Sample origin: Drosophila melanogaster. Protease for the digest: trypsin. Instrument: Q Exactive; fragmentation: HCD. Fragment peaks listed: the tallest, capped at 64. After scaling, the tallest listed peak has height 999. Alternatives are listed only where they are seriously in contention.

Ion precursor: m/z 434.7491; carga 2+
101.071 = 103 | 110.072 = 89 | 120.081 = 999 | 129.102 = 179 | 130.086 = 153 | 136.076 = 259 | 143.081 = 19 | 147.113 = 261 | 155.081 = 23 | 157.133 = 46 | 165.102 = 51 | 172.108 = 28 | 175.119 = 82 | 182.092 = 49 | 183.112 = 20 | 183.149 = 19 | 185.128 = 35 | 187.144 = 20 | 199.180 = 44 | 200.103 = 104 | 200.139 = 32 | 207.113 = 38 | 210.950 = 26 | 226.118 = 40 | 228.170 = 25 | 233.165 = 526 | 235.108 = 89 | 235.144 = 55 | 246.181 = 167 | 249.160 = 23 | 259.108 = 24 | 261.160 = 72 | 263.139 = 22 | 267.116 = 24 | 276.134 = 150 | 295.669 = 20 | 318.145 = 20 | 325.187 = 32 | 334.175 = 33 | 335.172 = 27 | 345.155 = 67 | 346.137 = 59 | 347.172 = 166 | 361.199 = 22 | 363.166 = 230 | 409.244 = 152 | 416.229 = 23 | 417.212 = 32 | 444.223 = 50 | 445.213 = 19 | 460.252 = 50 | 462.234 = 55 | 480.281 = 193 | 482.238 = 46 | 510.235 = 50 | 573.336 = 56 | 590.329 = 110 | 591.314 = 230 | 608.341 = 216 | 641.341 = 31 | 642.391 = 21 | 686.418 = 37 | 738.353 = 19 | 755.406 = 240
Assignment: LFQAYVK
Certainty: 99%
Alternative assignments: nothing close
Chemical formula: C43H65N9O10 | Theoretical neutral mass: 867.4854 Da | Precursor mass error: -2.1 ppm | Share of listed intensity explained: 78% | Measured neutral mass: 867.484 Da | Stretches of unproven order: none
Interpreted peaks: {"101.071": "Q immonium", "120.081": "F immonium", "129.102": "y1-H2O", "130.086": "y1-NH3", "136.076": "Y immonium", "147.113": "y1", "172.108": "internal-QA-CO", "200.103": "internal-QA", "207.113": "internal-AY-CO", "228.170": "y2-H2O", "233.165": "a2", "235.108": "internal-AY", "235.144": "internal-YV-CO", "246.181": "y2", "261.160": "b2", "263.139": "internal-YV", "276.134": "internal-FQ", "334.175": "internal-AYV", "347.172": "internal-FQA", "363.166": "internal-QAY", "409.244": "y3", "460.252": "b4", "462.234": "internal-QAYV", "480.281": "y4", "510.235": "internal-FQAY", "591.314": "y5-NH3", "608.341": "y5", "755.406": "y6"}